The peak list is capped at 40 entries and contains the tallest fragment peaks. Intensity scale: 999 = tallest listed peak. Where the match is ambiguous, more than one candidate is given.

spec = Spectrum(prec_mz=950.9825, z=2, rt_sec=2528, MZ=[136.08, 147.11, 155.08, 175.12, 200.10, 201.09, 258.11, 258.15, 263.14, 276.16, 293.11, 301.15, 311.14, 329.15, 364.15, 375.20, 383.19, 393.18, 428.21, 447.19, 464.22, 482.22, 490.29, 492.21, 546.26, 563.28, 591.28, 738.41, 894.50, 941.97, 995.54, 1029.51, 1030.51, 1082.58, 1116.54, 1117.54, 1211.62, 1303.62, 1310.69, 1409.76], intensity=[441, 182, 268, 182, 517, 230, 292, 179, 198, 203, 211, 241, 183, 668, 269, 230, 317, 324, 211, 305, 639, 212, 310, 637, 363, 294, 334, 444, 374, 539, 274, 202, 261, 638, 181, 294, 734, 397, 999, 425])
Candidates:
* AGAEYVVESTGVFTTIEK - 75%
Neutral mass: 1899.950 Da
Peak annotations: 136.08 is Y immonium, 147.11 is y1, 200.10 is b3, 201.09 is internal AE, 258.11 is internal GAE, 258.15 is y2-H2O, 263.14 is internal YV, 276.16 is y2, 293.11 is internal EY, 301.15 is a4, 311.14 is b4-H2O, 329.15 is b4, 364.15 is internal AEY, 464.22 is a5, 490.29 is y4, 492.21 is b5, 563.28 is a6, 591.28 is b6, 738.41 is y6, 894.50 is y8, 995.54 is y9, 1082.58 is y10, 1211.62 is y11, 1310.69 is y12, 1409.76 is y13

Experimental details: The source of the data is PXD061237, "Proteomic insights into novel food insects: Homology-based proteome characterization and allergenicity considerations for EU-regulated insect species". Six edible insect species were profiled by nanoflow LC-MS/MS to build homology-based protein databases and detect allergens. The design compares species rather than treatments. Dried whole insects milled to powder; heterogeneous phase digestion with trypsin after TCEP reduction and IAA alkylation; nano-HPLC C18 (short 12 min or long 92 min gradient), Q Exactive DDA top 10. Sample details: material: dried whole insect powder. The peptides come from proteins digested with trypsin. Mass spectrometer: Q Exactive HF.